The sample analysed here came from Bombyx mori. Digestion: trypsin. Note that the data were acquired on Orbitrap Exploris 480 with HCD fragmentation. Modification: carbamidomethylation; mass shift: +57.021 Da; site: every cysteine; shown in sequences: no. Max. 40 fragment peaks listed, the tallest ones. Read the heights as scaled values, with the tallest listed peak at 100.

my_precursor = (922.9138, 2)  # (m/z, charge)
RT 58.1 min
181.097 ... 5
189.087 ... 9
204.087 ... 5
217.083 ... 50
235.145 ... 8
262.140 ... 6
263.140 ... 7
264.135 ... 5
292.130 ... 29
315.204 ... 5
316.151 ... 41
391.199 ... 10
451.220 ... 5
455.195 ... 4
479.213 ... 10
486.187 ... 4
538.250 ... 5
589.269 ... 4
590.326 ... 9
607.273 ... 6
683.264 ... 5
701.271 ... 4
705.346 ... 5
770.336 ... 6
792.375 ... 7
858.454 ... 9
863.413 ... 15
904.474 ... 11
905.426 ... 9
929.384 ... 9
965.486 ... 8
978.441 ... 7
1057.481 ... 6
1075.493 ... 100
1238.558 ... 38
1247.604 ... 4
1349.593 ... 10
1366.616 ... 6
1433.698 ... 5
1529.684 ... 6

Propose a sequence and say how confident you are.
SEVYQYPDASDNTIDK, very high, 99%

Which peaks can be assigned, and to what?
a(2) = 189.087, b(2) = 217.083, VY-CO internal = 235.145, y(2) = 262.140, VY internal = 263.140, YQ-CO internal = 264.135, YQ internal = 292.130, b(3) = 316.151, VYQ internal = 391.199, a(4) = 451.220, YQY internal = 455.195, b(4) = 479.213, PDASD internal = 486.187, y(10)(2+) = 538.250, b(5)-H2O = 589.269, b(5) = 607.273, y(6) = 705.346, b(6) = 770.336, y(7) = 792.375, y(8) = 863.413, y(9) = 978.441, y(10)-H2O = 1057.481, y(10) = 1075.493, y(11) = 1238.558, y(12)-NH3 = 1349.593, y(12) = 1366.616, y(13) = 1529.684

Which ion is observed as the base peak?
m/z 1075.493 represents y(10), namely the last 10 residues (PDASDNTIDK), charge 1+.